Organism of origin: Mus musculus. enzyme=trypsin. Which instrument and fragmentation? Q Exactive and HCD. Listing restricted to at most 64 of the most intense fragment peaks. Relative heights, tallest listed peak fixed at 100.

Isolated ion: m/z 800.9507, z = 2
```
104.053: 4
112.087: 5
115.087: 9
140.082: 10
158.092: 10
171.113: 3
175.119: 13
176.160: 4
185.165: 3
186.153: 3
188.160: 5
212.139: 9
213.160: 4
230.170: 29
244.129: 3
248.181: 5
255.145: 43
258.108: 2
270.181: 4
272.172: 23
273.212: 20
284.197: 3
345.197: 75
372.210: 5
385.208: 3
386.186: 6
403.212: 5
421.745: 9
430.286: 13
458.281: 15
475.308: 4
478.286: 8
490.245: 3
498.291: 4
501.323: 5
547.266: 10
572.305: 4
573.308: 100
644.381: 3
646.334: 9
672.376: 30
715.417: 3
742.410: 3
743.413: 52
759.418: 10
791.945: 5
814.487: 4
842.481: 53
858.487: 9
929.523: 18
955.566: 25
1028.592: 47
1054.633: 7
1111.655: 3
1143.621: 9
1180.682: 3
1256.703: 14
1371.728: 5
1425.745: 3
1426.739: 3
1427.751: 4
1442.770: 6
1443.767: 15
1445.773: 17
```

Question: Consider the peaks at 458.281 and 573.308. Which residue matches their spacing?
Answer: For a gap of 115.027, the match is aspartate (D), with residue mass 115.027.

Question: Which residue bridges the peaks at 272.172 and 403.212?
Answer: gap=131.040; residue=methionine (M); residue mass=131.040

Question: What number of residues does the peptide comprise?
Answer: It contains 13 residues.

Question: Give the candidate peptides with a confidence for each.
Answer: [+229.1629]-DLDVAVLVGSMPR
Match confidence: almost certain, 99%

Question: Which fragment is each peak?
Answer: immonium M (104.053), immonium R-NH3 (112.087), y1-NH3 (158.092), internal VA (171.113), y1 (175.119), internal VL-CO (185.165), internal VL (213.160), whole tag (230.170), internal VGS (244.129), y2-NH3 (255.145), internal VAV (270.181), y2 (272.172), internal AVL (284.197), b1 (345.197), internal DVAV (385.208), y3-NH3 (386.186), y3 (403.212), a2 (430.286), b2 (458.281), y4 (490.245), y5 (547.266), b3 (573.308), a4 (644.381), y6 (646.334), b4 (672.376), a5 (715.417), b5 (743.413), y7 (759.418), parent-H2O++ (791.945), a6 (814.487), b6 (842.481), y8 (858.487), y9 (929.523), b7 (955.566), y10 (1028.592), b8 (1054.633), b9 (1111.655), y11 (1143.621), b10-H2O (1180.682), y12 (1256.703)

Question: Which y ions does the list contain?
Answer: y1, y2, y3, y4, y5, y6, y7, y8, y9, y10, y11 and y12.

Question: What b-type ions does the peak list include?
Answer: b1, b2, b3, b4, b5, b6, b7, b8 and b9.

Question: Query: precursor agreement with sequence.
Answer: The theoretical value, m/z 800.9501, yields a relative error of +0.7 ppm.